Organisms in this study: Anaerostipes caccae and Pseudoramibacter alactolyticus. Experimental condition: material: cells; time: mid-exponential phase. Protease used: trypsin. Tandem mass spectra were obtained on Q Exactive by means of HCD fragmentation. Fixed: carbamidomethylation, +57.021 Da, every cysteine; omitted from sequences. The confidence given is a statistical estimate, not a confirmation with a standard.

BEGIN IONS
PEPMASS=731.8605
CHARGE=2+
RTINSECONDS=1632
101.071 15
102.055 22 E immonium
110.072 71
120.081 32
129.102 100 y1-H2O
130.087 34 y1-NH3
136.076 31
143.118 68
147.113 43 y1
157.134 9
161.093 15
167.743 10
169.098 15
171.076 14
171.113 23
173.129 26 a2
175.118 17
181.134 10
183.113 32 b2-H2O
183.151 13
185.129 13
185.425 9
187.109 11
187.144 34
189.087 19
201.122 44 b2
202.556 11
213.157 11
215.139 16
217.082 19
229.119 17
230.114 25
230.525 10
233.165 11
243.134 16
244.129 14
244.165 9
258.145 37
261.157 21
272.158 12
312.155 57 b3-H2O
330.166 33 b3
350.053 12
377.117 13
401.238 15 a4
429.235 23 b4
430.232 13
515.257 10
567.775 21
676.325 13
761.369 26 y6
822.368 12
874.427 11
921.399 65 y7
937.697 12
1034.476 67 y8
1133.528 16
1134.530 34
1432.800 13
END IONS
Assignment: LSEVICEEENIK - 98%
Cleavages seen: 6 of 11; Protein: Mannitol-specific phosphotransferase enzyme IIA component (ANACAC_02724, B0MGK6); Protein's organism: Anaerostipes caccae; Residues whose order the peaks leave open: L1-S2, E7-I11